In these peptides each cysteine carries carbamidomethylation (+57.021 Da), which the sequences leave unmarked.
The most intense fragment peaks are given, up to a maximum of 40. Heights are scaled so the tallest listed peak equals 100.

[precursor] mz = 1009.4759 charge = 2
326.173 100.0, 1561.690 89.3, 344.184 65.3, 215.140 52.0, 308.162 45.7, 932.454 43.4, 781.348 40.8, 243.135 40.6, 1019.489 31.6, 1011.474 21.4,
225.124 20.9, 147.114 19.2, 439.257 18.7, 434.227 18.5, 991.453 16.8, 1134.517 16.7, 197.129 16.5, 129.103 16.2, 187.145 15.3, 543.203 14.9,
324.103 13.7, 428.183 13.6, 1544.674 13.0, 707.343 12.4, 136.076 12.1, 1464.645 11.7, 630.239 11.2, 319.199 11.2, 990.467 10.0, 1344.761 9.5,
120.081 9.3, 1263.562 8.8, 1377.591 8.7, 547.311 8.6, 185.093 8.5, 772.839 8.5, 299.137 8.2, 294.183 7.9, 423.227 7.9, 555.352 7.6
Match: EITLPSNEDSPQCIDTAK
Estimated confidence: 99%
Modified residues: only the fixed ones; Formula: C83H136N22O34S; Calculated mass: 2016.9310 Da; Mass error: +3.1 ppm; Explained intensity: 76%; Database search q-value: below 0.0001; Protein match: Guanine nucleotide-exchange factor SEC12 (SEC12, A0A1D8PPP9); Location: 64-81; Organism: Candida albicans; Precursor neutral mass: 2016.937 Da
Marked peaks:
326.173 100.0 = b3-H2O, 1561.690 89.3 = y14, 344.184 65.3 = b3, 215.140 52.0 = a2, 308.162 45.7 = ?, 932.454 43.4 = y8, 781.348 40.8 = y14 2+, 243.135 40.6 = b2, 1019.489 31.6 = y9, 1011.474 21.4 = ?,
225.124 20.9 = b2-H2O, 147.114 19.2 = y1, 439.257 18.7 = b4-H2O, 434.227 18.5 = y4, 991.453 16.8 = ?, 1134.517 16.7 = y10, 197.129 16.5 = ?, 129.103 16.2 = y1-H2O, 187.145 15.3 = ?, 543.203 14.9 = ?,
324.103 13.7 = ?, 428.183 13.6 = int. PSNE, 1544.674 13.0 = y14-NH3, 707.343 12.4 = y6, 136.076 12.1 = ?, 1464.645 11.7 = y13, 630.239 11.2 = int. PSNEDS, 319.199 11.2 = y3, 990.467 10.0 = ?, 1344.761 9.5 = ?,
120.081 9.3 = ?, 1263.562 8.8 = y11, 1377.591 8.7 = ?, 547.311 8.6 = y5, 185.093 8.5 = int. PS, 772.839 8.5 = y14-NH3 2+, 299.137 8.2 = int. PSN, 294.183 7.9 = ?, 423.227 7.9 = ?, 555.352 7.6 = ?

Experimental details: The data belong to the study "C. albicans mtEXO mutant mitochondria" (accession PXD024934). Derived from Candida albicans. The sample: material: isolated mitochondria; extract: FASP trypsin digest. Proteolytic enzyme: trypsin. Mass spectrometer: LTQ Orbitrap Elite. Fragmentation method: HCD.